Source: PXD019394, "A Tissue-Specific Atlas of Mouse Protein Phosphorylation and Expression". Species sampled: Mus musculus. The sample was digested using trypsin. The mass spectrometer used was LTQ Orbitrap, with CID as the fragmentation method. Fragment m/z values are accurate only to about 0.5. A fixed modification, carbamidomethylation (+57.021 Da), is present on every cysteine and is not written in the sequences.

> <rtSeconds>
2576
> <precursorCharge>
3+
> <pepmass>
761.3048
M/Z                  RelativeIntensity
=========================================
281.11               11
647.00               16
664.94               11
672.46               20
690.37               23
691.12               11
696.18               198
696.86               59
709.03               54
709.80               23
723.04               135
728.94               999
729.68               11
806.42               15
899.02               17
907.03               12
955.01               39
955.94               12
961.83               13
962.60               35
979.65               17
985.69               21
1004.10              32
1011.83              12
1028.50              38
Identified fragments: -
Candidate sequences: unknown
Observed mass: 2280.893 Da